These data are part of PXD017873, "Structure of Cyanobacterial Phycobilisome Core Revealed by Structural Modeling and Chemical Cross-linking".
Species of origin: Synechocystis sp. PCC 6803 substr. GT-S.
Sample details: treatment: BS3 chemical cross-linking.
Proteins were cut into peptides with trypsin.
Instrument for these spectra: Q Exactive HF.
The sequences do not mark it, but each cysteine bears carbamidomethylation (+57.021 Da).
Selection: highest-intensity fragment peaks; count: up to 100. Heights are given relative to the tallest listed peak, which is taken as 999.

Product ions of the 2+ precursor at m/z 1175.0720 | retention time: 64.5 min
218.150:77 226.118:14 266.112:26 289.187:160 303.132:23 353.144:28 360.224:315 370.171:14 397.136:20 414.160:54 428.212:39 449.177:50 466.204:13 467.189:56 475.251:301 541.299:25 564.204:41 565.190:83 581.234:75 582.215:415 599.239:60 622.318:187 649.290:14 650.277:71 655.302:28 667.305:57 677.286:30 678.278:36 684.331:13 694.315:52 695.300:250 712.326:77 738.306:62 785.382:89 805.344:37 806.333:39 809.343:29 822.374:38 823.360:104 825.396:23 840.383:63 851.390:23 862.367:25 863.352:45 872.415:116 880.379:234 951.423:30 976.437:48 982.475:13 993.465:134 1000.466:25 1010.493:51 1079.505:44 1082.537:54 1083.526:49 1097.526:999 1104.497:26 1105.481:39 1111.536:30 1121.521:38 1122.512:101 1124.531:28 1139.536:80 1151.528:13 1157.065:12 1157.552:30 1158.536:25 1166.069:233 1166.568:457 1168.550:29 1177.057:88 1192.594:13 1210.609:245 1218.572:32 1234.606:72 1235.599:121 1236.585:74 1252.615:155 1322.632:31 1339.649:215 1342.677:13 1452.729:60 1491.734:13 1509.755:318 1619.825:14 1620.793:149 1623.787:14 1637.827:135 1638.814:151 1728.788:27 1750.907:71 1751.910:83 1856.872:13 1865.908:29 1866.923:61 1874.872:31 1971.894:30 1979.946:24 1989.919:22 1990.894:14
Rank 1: QGPSNDIQGLELPQSYFN[Deamidated]AAAK (0.99)
Mods: deamidation on N18
Molecular formula: C103H157N27O36
Theoretical neutral mass: 2348.1285 Da
Precursor mass error: +0.4 ppm
Explained intensity: 83%
Bond coverage: 18 of 21
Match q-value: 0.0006
Protein match: Phycobiliprotein ApcE (apcE, Q55544)
Neutral mass: 2348.129 Da
Residues whose order the peaks leave open: Q1-G2, P3-S4, A21-K22
Identified fragments:
ion	m/z
y(2)	218.150
PQ internal	226.118
b(3)-17	266.112
y(3)	289.187
b(4)-17	353.144
y(4)	360.224
b(4)	370.171
PSND internal	414.160
QGLE internal	428.212
b(5)-18	466.204
b(5)-17	467.189
y(5)	475.251
b(6)-18	581.234
b(6)-17	582.215
b(6)	599.239
y(6)	622.318
PSNDIQ internal	655.302
a(7)	684.331
b(7)-18	694.315
b(7)-17	695.300
b(7)	712.326
PQSYFN[Deamidated] internal	738.306
y(7)	785.382
b(8)-18	822.374
b(8)-17	823.360
b(8)	840.383
y(8)	872.415
b(9)-17	880.379
b(10)-17	993.465
y(9)	1000.466
b(10)	1010.493
y(10)-18	1079.505
y(20)^2	1082.537
y(10)	1097.526
a(11)	1111.536
b(11)-18	1121.521
b(11)-17	1122.512
b(11)	1139.536
p-18^2	1166.069
p-17^2	1166.568
y(11)-18	1192.594
y(11)	1210.609
b(12)-18	1234.606
b(12)-17	1235.599
b(12)	1252.615
y(12)-17	1322.632
y(12)	1339.649
y(13)	1452.729
y(14)-18	1491.734
y(14)	1509.755
y(15)-17	1620.793
y(15)	1637.827
y(16)	1750.907
y(16) 13C	1751.910
b(17)-18	1856.872
y(17)	1865.908
y(17) 13C	1866.923
b(17)	1874.872
b(18)-18	1971.894
b(18)	1989.919